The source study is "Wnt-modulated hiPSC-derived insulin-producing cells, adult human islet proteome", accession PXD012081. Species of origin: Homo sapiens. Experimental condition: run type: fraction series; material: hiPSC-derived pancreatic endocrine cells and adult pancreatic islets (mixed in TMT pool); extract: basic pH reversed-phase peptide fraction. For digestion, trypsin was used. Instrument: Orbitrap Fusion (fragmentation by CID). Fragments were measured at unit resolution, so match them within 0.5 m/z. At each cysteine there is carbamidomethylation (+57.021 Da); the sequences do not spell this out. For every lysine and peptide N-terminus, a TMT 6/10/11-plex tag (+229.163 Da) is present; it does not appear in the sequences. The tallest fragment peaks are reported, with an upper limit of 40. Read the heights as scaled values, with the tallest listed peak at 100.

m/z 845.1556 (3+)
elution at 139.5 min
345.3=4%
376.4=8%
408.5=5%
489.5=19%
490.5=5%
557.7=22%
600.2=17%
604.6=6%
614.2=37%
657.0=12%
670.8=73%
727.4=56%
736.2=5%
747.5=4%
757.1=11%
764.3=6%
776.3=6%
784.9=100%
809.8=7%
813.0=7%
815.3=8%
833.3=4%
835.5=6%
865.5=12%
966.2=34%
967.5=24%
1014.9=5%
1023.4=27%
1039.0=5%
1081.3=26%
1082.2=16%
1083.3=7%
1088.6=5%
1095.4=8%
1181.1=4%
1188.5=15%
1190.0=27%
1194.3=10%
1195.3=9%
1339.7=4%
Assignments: 764.3 [y4], 865.5 [y5], 966.2 [y6], 1081.3 [y7], 1194.3 [y8], 815.3 [b3], 557.7 [b6++], 614.2 [b7++], 1339.7 [b8], 670.8 [b8++], 727.4 [b9++], 784.9 [b10++], 1023.4 [b14++], 1082.2 [y7 M+1], 1195.3 [y8 M+1]
Match: DLKPSNLLLN[Deamidated]TTCDLK [very low, 35%] / DLKPSNLLIN[Deamidated]TTCDLK [very low, 35%] / DLKPSN[Deamidated]LLLNTTCDLK [very low, 20%]
Measured neutral mass: 2532.445 Da